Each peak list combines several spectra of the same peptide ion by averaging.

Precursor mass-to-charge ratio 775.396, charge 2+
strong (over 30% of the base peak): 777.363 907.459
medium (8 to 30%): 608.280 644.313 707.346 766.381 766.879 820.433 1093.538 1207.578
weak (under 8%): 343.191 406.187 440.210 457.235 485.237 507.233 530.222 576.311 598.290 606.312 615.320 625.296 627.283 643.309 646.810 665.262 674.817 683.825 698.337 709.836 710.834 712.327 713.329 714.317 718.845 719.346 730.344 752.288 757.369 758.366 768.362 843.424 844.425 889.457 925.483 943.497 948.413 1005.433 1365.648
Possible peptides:
1) LAGTNWSIVTTSDGK, 99%
PTMs: none | Calculated monoisotopic mass: 1548.7784 Da | Intensity explained: 58% | Cleavages seen: 10 of 14 | Residues the ladder does not order: G3-T4, S12-K15
Fragment ions: 907.459 -> y9, 707.346 -> y7, 608.280 -> y6, 766.879 -> parent-NH3^2, 820.433 -> y8, 1093.538 -> y10, 766.381 -> parent-H2O^2, 1207.578 -> y11, 457.235 -> b5, 507.233 -> y5, 643.309 -> b6, 406.187 -> y4, 615.320 -> a6, 440.210 -> b5-NH3, 719.346 -> y14^2+i, 1365.648 -> y13, 343.191 -> b4, 718.845 -> y14^2, 625.296 -> b6-H2O, 712.327 -> b7-H2O, 674.817 -> y13-NH3^2, 889.457 -> y9-H2O, 730.344 -> b7, 709.836 -> y14-H2O^2, 843.424 -> b8

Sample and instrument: The sample analysed here came from Zea mays. The spectra were recorded with CID fragmentation.